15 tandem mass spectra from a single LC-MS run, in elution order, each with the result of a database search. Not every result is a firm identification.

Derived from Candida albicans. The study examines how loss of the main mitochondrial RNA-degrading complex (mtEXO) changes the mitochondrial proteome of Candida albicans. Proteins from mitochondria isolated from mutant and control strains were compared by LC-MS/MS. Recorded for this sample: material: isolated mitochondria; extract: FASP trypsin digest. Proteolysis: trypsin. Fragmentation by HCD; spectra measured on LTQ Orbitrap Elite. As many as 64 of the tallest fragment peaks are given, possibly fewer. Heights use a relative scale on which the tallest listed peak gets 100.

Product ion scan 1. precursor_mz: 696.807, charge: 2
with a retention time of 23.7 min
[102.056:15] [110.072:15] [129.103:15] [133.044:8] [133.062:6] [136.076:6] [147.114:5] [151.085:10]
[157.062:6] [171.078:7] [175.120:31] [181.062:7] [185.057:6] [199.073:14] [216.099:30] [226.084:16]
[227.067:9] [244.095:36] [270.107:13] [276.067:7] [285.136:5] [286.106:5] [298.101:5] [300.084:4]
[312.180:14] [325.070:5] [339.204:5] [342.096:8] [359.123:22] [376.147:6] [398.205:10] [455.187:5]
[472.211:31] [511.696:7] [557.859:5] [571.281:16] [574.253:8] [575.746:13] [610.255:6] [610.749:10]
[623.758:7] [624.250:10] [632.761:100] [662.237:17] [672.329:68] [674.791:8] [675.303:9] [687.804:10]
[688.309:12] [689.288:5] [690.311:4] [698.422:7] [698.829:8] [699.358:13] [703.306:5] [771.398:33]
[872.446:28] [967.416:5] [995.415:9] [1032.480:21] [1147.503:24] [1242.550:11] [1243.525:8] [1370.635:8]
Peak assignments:
- y1, 175.120
- y2, 312.180
- y3, 472.211
- y4, 571.281
- y5, 672.329
- y6, 771.398
- y7, 872.446
- y8, 1032.480
- y9, 1147.503
- y9(2+), 574.253
- b2, 244.095
- b3, 359.123
- y3-NH3, 455.187
- b2-H2O, 226.084
- b2-NH3, 227.067
- b3-NH3, 342.096
- a2, 216.099
- int. DC(cam), 276.067
- int. C(cam)H, 298.101
- immonium E, 102.056
- immonium H, 110.072
- immonium C(cam), 133.044
Sequence: NEDC(cam)TVTVC(cam)HR at M+2
Confidence: 99%
Matched intensity: 51%
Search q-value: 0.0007
Source protein: Mis12p (MIS12, A0A1D8PRL4)
Residues whose order the peaks leave open: N1-E2

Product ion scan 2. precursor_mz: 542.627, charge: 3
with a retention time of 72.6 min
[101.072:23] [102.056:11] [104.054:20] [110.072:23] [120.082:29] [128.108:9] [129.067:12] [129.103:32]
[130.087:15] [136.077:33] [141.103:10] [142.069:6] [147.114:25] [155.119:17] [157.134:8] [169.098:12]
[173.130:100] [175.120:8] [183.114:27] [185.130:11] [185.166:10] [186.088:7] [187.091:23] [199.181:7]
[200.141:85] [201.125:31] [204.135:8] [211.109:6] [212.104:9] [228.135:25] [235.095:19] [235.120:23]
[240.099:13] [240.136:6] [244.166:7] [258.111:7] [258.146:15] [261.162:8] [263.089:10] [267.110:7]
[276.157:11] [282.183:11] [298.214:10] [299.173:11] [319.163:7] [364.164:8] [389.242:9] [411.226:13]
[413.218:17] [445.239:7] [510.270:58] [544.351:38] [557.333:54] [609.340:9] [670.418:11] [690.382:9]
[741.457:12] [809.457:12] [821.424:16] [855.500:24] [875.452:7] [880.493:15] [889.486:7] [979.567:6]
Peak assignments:
- y1, 147.114
- y2, 276.157
- y3, 413.218
- y4, 510.270
- y5, 609.340
- y7, 809.457
- y8, 880.493
- b2, 201.125
- y1-H2O, 129.103
- y1-NH3, 130.087
- y2-H2O, 258.146
- b2-H2O, 183.114
- a2, 173.130
- int. PHE, 364.164
- immonium Q, 101.072
- immonium E, 102.056
- immonium H, 110.072
Sequence: TVEQSSIASLVPHEK at M+1
Confidence: 99%
Matched intensity: 38%
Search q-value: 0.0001
Source protein: Major facilitator superfamily (MFS) profile domain-containing protein (CAALFM_C109220WA, Q5API4)
Residues whose order the peaks leave open: T1-V2, E3-I7, S9-L10

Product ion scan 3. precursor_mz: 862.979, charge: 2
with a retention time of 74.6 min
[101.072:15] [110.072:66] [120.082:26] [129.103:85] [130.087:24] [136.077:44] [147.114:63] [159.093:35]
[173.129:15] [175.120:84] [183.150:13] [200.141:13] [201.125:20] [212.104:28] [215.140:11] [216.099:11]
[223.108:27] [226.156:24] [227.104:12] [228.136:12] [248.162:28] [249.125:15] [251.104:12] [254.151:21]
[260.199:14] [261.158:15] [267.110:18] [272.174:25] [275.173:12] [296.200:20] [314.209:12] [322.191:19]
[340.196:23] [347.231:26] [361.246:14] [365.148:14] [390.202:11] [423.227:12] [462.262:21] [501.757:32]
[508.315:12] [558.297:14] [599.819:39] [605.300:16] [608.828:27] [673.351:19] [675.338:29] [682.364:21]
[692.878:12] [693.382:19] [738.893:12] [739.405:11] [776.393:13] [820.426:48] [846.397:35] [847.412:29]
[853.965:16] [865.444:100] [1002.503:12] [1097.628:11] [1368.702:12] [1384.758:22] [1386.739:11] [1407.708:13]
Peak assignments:
- y1, 147.114
- y2, 248.162
- y3, 361.246
- y4, 508.315
- y12, 1384.758
- y12(2+), 692.878
- b2, 226.156
- b3, 340.196
- b8, 865.444
- b9, 1002.503
- b9(2+), 501.757
- b10(2+), 558.297
- b11(2+), 608.828
- b12(2+), 682.364
- b13(2+), 738.893
- y1-H2O, 129.103
- y1-NH3, 130.087
- b3-H2O, 322.191
- b6-H2O, 605.300
- b11-H2O(2+), 599.819
- b12-H2O(2+), 673.351
- precursor-NH3(2+), 853.965
- int. PN, 212.104
- int. IT, 215.140
- int. TF, 249.125
- immonium H, 110.072
- immonium F, 120.082
- y12(2+) 13C, 693.382
Sequence: KPNPGEELHITFITK at M+1
Confidence: 98%
Matched intensity: 52%
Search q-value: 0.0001
Source protein: Adrenodoxin (YAH1, A0A1D8PJS2)
Residues whose order the peaks leave open: K1-P2, P4-L8

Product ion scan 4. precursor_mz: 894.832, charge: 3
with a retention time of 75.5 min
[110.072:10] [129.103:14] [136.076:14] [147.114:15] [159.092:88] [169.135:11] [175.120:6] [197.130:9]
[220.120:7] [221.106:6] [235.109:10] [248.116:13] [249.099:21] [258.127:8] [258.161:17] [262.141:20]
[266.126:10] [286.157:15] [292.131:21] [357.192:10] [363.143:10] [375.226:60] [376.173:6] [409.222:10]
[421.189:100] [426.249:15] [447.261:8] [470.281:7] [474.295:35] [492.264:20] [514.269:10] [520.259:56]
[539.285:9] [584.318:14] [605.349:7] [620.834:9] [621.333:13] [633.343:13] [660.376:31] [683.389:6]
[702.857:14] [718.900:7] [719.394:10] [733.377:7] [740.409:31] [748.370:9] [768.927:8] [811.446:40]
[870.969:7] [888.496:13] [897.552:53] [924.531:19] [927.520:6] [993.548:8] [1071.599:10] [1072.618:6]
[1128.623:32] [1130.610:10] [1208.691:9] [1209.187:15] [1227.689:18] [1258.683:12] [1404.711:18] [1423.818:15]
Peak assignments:
- y1, 175.120
- y4, 426.249
- y6, 584.318
- y7, 683.389
- y8, 740.409
- y9, 811.446
- y10, 924.531
- y11, 1071.599
- y12, 1128.623
- y13, 1227.689
- y15, 1423.818
- y24(2+), 1208.691
- b2, 266.126
- b11, 1258.683
- y4-NH3, 409.222
- y13-H2O(2+), 605.349
- b2-H2O, 248.116
- b2-NH3, 249.099
- b3-NH3, 363.143
- b6-NH3, 733.377
- b11-H2O(2+), 620.834
- b11-NH3(2+), 621.333
- b13-H2O(2+), 718.900
- b13-NH3(2+), 719.394
- b14-NH3(2+), 768.927
- b16-NH3(2+), 870.969
- b17-NH3(2+), 927.520
- precursor-H2O(3+), 888.496
- immonium H, 110.072
- y24(2+) 13C, 1209.187
Sequence: QHNLTRPEGPKPVVGFIAGVSAPPGR at M+1
Confidence: 90%
Matched intensity: 35%
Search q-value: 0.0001
Source protein: Succinate--CoA ligase [ADP-forming] subunit alpha, mitochondrial (LSC1, Q5A8X6)
Residues whose order the peaks leave open: Q1-H2, N3-K11, P12-V13, S21-A22, P23-G25

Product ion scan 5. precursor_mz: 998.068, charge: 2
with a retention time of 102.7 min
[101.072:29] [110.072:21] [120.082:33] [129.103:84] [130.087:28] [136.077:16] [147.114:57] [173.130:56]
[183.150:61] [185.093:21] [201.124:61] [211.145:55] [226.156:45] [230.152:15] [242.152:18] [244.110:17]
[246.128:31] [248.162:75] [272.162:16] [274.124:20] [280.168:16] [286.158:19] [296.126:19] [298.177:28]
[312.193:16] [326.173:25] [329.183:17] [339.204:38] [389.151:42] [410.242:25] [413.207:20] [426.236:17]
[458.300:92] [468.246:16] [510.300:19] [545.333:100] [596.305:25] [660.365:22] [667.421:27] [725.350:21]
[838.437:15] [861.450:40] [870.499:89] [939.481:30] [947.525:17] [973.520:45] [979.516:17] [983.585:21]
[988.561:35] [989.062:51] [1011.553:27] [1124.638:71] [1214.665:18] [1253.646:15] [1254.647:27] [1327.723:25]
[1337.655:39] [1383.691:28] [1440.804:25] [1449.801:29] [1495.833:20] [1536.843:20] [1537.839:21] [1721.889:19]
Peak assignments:
- y1, 147.114
- y2, 248.162
- y4, 458.300
- y5, 545.333
- y6, 660.365
- y8, 870.499
- y9, 983.585
- y12, 1327.723
- y13, 1440.804
- b2, 226.156
- b6, 667.421
- b9, 1011.553
- b10, 1124.638
- b13, 1449.801
- b14, 1536.843
- y1-H2O, 129.103
- y1-NH3, 130.087
- y2-H2O, 230.152
- precursor-H2O(2+), 988.561
- precursor-NH3(2+), 989.062
- int. SI-CO, 173.130
- int. LP-CO, 183.150
- int. PS, 185.093
- int. SI, 201.124
- int. LP, 211.145
- int. IQ, 242.152
- int. PSI-H2O, 280.168
- int. PSI, 298.177
- int. PLT, 312.193
- int. PLD, 326.173
- int. SIQ, 329.183
- int. PLDS, 413.207
- int. PSIQ, 426.236
- immonium Q, 101.072
- b14 13C, 1537.839
Sequence: KPSIQLNTELPLDSPLTK at M+1
Confidence: 99%
Matched intensity: 66%
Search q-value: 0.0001
Source protein: cyanamide hydratase (CAALFM_C201450CA, Q5ALX7)
Residues whose order the peaks leave open: K1-P2, S3-Q5, N7-E9, P11-L12, P15-L16

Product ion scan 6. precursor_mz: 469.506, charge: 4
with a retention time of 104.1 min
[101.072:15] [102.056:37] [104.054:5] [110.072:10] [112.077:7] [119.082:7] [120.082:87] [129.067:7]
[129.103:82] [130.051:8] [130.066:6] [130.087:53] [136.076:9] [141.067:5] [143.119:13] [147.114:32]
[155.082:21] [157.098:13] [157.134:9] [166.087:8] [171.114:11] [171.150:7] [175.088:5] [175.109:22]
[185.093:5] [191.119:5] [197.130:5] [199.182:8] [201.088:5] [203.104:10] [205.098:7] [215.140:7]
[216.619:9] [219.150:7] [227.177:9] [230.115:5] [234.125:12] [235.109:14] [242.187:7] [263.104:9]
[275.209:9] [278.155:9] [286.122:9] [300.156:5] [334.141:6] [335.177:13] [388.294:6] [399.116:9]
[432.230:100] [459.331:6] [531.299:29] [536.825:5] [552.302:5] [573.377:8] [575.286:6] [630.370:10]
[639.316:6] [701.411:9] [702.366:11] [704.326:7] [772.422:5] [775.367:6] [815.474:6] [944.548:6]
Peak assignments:
- y1, 147.114
- y2, 275.209
- y3, 388.294
- y4, 459.331
- y5, 573.377
- y8, 944.548
- y9(2+), 536.825
- y14(2+), 772.422
- b2, 203.104
- y1-H2O, 129.103
- y1-NH3, 130.087
- b2-H2O, 185.093
- a2, 175.109
- immonium Q, 101.072
- immonium E, 102.056
Sequence: TTQGDDALKELENALKK at M+1
Confidence: 99%
Matched intensity: 34%
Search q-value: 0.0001
Source protein: Mannan polymerase complex subunit MNN9 (MNN9, P53697)
Residues whose order the peaks leave open: G4-L8, E10-E12

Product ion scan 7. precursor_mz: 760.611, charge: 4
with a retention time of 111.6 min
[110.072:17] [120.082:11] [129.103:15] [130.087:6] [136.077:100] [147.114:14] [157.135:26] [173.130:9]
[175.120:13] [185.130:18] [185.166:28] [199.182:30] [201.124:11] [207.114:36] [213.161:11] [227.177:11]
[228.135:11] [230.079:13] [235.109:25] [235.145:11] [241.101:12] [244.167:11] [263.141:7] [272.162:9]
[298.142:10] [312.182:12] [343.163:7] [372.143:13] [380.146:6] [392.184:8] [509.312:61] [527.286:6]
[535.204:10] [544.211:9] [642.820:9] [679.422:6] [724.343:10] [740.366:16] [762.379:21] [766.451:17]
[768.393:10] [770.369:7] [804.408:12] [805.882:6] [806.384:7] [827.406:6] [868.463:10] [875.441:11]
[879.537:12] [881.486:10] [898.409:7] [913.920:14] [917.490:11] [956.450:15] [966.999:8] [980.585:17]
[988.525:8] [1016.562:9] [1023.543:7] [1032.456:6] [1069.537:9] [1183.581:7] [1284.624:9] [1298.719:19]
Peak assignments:
- y1, 175.120
- y6, 827.406
- y7, 956.450
- y8, 1069.537
- y9, 1183.581
- y10, 1284.624
- y10(2+), 642.820
- y11(2+), 724.343
- y12(2+), 805.882
- y14(2+), 913.920
- b2, 185.130
- b5, 527.286
- b7, 770.369
- a2, 157.135
- a3, 272.162
- int. LDN, 343.163
- int. TDY, 380.146
- immonium H, 110.072
- immonium Y, 136.077
- y12(2+) 13C, 806.384
Sequence: ALDNLDQINDVTDYYTNIEEEHKER at M+2
Confidence: 95%
Matched intensity: 33%
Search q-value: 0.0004
Source protein: Transcriptional regulatory protein (CAALFM_C204160WA, Q5AHJ1)
Residues whose order the peaks leave open: A1-L2, D3-L5, D6-Q7, I8-V11, T12-D13, E20-E24

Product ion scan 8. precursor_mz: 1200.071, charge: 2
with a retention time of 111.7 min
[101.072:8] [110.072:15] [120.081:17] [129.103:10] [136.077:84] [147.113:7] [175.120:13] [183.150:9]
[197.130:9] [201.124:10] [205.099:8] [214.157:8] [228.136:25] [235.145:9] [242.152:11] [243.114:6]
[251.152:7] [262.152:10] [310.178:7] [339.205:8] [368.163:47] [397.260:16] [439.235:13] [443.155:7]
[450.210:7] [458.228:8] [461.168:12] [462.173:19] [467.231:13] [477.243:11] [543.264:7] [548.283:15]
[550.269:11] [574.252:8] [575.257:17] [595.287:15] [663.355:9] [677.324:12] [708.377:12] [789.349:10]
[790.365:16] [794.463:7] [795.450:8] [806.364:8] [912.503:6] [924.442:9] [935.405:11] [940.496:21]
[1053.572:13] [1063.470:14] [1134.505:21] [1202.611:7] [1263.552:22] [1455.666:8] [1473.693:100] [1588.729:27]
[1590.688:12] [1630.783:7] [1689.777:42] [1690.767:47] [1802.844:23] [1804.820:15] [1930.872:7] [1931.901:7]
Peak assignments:
- y1, 175.120
- y2, 262.152
- y4, 477.243
- y5, 548.283
- y6, 677.324
- y7, 806.364
- y8, 935.405
- y9, 1063.470
- y10, 1134.505
- y11, 1263.552
- y13, 1473.693
- y14, 1588.729
- y15, 1689.777
- y16, 1802.844
- b2, 205.099
- b3, 368.163
- b4, 467.231
- b5, 595.287
- b6, 708.377
- b8, 924.442
- y7-NH3, 789.349
- y13-H2O, 1455.666
- a4, 439.235
- int. QI-CO, 214.157
- int. VQ, 228.136
- int. QI, 242.152
- int. QITD, 458.228
- immonium Q, 101.072
- immonium F, 120.081
- immonium Y, 136.077
- y15 13C, 1690.767
Sequence: FGYVQITDPIEAQEEEASQSR at M+2
Confidence: 99%
Matched intensity: 67%
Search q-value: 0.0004
Source protein: Large ribosomal subunit protein bL27m (MRP7, A0A1D8PRG0)
Residues whose order the peaks leave open: F1-G2, P9-I10, S18-Q19

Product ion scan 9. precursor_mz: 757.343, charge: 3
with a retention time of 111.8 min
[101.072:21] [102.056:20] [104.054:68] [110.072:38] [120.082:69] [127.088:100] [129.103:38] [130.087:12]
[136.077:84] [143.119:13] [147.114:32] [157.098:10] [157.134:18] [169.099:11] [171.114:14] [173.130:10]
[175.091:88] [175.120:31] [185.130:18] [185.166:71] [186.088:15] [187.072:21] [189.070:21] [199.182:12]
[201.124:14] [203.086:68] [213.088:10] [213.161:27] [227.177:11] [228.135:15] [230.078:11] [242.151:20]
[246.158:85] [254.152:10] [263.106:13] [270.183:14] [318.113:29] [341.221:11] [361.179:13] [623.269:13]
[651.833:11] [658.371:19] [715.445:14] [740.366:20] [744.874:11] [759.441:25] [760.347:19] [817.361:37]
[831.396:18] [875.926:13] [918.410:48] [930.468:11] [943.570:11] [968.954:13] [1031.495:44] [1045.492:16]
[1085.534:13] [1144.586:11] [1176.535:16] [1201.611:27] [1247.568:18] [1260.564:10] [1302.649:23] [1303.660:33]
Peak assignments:
- y1, 175.120
- y2, 246.158
- y3, 361.179
- y6, 760.347
- y7, 817.361
- y8, 918.410
- y9, 1031.495
- y10, 1144.586
- y11, 1201.611
- y12, 1302.649
- y12(2+), 651.833
- b2, 203.086
- a2, 175.091
- int. GI-CO, 143.119
- int. GI, 171.114
- int. GQ, 186.088
- int. GE, 187.072
- int. MG, 189.070
- int. IL-CO, 199.182
- int. IL, 227.177
- int. FD, 263.106
- int. MGE, 318.113
- immonium Q, 101.072
- immonium E, 102.056
- immonium M, 104.054
- immonium H, 110.072
- immonium F, 120.082
- y12 13C, 1303.660
Sequence: AMMGEFDGQTGILTGHFDDAR at M+1
Confidence: 60%
Competing matches: AMMGEFDGQ(deam)TGILTGHFDDAR (35%)
Source protein: Calcineurin-like phosphoesterase domain-containing protein (CAALFM_C300470WA, Q5A7P8)

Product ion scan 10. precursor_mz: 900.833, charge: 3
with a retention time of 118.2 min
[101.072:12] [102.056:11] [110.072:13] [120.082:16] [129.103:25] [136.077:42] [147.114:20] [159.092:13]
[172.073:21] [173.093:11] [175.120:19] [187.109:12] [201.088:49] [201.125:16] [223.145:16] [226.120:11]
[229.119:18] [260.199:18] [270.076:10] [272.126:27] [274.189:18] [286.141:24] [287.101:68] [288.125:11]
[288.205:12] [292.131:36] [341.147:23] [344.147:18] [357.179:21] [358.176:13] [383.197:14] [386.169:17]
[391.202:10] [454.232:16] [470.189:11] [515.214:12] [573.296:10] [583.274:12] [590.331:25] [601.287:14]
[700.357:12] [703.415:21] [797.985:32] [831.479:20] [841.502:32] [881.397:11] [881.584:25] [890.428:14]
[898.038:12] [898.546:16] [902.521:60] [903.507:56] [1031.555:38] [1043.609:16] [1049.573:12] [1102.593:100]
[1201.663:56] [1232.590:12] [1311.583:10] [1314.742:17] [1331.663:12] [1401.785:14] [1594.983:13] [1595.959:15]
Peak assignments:
- y1, 147.114
- y2, 260.199
- y8, 881.584
- y15(2+), 797.985
- y16(2+), 841.502
- y17(2+), 898.038
- y19(2+), 1043.609
- b2, 172.073
- b3, 287.101
- b4, 386.169
- b5, 515.214
- y1-H2O, 129.103
- b3-NH3, 270.076
- a4, 358.176
- int. SPS, 272.126
- int. DVE, 344.147
- int. VYQ, 391.202
- immonium Q, 101.072
- immonium E, 102.056
- immonium Y, 136.077
- y17(2+) 13C, 898.546
Sequence: GNDVEVYQISPSNLSSKPQLIAVLK at M+1
Confidence: 90%
Matched intensity: 33%
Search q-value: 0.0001
Source protein: Actin-related protein 2/3 complex subunit (ARC40, A0A1D8PT60)
Residues whose order the peaks leave open: G1-N2, Y7-Q8, P11-K17, P18-V23

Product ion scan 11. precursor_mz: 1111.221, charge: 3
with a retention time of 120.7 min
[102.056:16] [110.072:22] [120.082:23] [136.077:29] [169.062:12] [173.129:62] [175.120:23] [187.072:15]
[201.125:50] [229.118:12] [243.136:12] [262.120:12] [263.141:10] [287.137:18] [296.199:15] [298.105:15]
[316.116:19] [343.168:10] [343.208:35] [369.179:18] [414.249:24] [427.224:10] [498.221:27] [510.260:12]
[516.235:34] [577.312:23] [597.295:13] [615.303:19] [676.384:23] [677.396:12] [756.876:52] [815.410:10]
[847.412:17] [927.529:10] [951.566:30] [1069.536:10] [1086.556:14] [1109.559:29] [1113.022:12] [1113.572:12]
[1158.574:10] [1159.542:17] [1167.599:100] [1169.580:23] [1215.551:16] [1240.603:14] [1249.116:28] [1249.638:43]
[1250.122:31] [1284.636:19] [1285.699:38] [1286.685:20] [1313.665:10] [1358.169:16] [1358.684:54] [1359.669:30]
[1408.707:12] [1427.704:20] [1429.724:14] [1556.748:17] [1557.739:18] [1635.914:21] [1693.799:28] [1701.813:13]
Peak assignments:
- y1, 175.120
- y3, 343.208
- y4, 414.249
- y5, 577.312
- y6, 676.384
- y9, 1086.556
- y11, 1313.665
- y12, 1427.704
- y13, 1556.748
- y14, 1693.799
- y14(2+), 847.412
- y20(2+), 1167.599
- y21(2+), 1249.116
- y22(2+), 1284.636
- y23(2+), 1358.169
- b2, 201.125
- b5, 516.235
- b6, 615.303
- y9-NH3, 1069.536
- y20-H2O(2+), 1158.574
- y21-NH3(2+), 1240.603
- b4-H2O, 369.179
- b5-H2O, 498.221
- b6-H2O, 597.295
- a2, 173.129
- int. EG-H2O, 169.062
- int. EG, 187.072
- int. EV, 229.118
- int. LE, 243.136
- int. VY, 263.141
- int. EGE-H2O, 298.105
- int. EGE, 316.116
- immonium E, 102.056
- immonium H, 110.072
- immonium F, 120.082
- immonium Y, 136.077
- y13 13C, 1557.739
Sequence: SLEGEVFAYPTVETIHENNIC(cam)HLVYAPAR at M+2
Confidence: 99%
Matched intensity: 60%
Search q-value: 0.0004
Source protein: Phosphoribosylaminoimidazole carboxylase (ADE2, Q92210)
Residues whose order the peaks leave open: S1-L2, E3-E5, P10-I15, N19-I20, C21-L23, P27-A28

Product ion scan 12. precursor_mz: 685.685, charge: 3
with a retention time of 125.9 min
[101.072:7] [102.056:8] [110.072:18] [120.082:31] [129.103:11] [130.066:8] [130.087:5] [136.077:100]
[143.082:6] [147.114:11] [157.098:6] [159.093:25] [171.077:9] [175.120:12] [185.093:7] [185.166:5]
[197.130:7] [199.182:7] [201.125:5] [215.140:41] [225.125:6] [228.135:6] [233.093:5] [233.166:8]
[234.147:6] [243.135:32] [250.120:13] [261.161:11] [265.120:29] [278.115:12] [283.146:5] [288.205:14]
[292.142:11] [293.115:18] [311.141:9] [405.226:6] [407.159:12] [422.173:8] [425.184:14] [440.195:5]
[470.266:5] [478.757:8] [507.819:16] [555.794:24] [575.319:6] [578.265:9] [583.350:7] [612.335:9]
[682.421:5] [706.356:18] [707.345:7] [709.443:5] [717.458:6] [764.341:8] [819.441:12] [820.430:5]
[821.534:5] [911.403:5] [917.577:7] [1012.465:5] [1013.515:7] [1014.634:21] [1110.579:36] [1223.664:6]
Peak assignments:
- y1, 175.120
- y2, 288.205
- y5, 575.319
- y6, 706.356
- y7, 819.441
- y8(2+), 478.757
- y10, 1110.579
- y10(2+), 555.794
- y11, 1223.664
- y11(2+), 612.335
- b2, 293.115
- b3, 407.159
- a2, 265.120
- int. EI-CO, 215.140
- int. EI-H2O, 225.125
- int. FI-CO, 233.166
- int. EI, 243.135
- int. NY-CO, 250.120
- int. FI, 261.161
- int. NY, 278.115
- int. YF-CO, 283.146
- int. PGH, 292.142
- int. YF, 311.141
- int. LPGH, 405.226
- int. NYF, 425.184
- immonium E, 102.056
- immonium H, 110.072
- immonium F, 120.082
- immonium Y, 136.077
Sequence: YENYFILPGHIMSAEIR at M+2
Confidence: 99%
Matched intensity: 66%
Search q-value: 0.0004
Source protein: Mitochondrial ATPase complex subunit ATP10 (CAALFM_CR08130WA, Q5A390)
Residues whose order the peaks leave open: Y1-E2, Y4-I6, P8-G9, S13-E15

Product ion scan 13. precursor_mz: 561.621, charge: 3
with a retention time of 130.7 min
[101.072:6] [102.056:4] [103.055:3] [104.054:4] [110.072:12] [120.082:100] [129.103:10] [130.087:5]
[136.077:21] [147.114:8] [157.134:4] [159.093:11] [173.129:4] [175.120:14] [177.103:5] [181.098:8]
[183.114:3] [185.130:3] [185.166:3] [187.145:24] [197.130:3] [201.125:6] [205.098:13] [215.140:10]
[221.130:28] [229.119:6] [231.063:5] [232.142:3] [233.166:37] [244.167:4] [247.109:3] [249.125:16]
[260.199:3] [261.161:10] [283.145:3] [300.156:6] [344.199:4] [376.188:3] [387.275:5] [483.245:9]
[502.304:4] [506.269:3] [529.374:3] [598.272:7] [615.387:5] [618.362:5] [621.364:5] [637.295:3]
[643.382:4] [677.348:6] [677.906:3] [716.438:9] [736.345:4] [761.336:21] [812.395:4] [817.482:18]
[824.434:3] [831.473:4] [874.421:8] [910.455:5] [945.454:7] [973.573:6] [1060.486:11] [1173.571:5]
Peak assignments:
- y1, 175.120
- y2, 232.142
- y4, 483.245
- y5, 598.272
- y6, 761.336
- y7, 874.421
- y8, 945.454
- y9, 1060.486
- y10, 1173.571
- b2, 261.161
- b3-H2O, 344.199
- a2, 233.166
- int. AI-CO, 157.134
- int. AI, 185.130
- int. IT-CO, 187.145
- int. IT-H2O, 197.130
- int. LD-CO, 201.125
- int. IT, 215.140
- int. TF-CO, 221.130
- int. LD, 229.119
- int. TF, 249.125
- int. LDA, 300.156
- int. FLD, 376.188
- immonium H, 110.072
- immonium F, 120.082
- immonium Y, 136.077
Sequence: FITFLDAIYDNHGR at M+1
Confidence: 99%
Matched intensity: 65%
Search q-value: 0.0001
Source protein: Protein AFG1 (CAALFM_C406430CA, A0A1D8PML6)
Residues whose order the peaks leave open: F1-I2, T3-F4, N11-H12

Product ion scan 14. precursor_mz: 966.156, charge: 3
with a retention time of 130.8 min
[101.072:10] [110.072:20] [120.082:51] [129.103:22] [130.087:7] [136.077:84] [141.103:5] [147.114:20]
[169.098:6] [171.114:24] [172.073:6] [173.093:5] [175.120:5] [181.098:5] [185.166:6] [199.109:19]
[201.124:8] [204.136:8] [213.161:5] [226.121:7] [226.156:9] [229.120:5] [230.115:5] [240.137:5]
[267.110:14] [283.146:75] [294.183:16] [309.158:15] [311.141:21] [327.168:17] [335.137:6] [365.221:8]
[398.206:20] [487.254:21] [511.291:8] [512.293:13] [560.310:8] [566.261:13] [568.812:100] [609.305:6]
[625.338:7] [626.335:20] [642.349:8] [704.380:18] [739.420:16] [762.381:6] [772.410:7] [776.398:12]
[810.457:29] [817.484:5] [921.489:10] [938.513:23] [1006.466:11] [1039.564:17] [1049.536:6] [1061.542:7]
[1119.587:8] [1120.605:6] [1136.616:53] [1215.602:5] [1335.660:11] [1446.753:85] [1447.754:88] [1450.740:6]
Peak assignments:
- y1, 147.114
- y2, 204.136
- y5, 487.254
- y8, 762.381
- b2, 267.110
- b5, 566.261
- b7, 776.398
- y1-H2O, 129.103
- y1-NH3, 130.087
- y14-NH3, 1446.753
- y15-NH3(2+), 772.410
- int. PLPG, 365.221
- int. PLPGF, 512.293
- immonium H, 110.072
- immonium F, 120.082
- y14-NH3 13C, 1447.754
Sequence: HEGLEPLPGFEEPKPMVFVGAFPADGK at M+1
Confidence: 80%

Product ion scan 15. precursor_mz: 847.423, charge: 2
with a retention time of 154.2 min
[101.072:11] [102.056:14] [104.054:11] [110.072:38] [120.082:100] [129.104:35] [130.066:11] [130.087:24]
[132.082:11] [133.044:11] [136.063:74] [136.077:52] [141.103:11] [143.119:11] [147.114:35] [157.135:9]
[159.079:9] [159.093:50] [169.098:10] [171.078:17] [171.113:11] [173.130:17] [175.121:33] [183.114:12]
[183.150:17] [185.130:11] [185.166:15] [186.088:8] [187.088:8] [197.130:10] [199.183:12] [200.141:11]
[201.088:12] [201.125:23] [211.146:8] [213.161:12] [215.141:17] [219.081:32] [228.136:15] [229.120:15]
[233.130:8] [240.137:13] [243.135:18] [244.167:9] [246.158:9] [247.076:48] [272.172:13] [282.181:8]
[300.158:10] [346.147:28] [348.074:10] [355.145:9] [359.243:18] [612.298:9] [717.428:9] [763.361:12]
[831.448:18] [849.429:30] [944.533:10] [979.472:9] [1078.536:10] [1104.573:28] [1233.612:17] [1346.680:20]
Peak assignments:
- y1, 175.121
- y2, 246.158
- y3, 359.243
- y7, 831.448
- y8, 944.533
- y9, 1104.573
- y10, 1233.612
- y11, 1346.680
- b2, 247.076
- b3, 346.147
- a2, 219.081
- immonium E, 102.056
- immonium M, 104.054
- immonium C(cam), 133.044
Sequence: DMVLEC(cam)INNMILAR at M+2
Confidence: 99%
Matched intensity: 24%
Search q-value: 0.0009
Source protein: Arf family guanine nucleotide exchange factor (SEC7, Q5ANF9)
Residues whose order the peaks leave open: D1-M2, N8-I11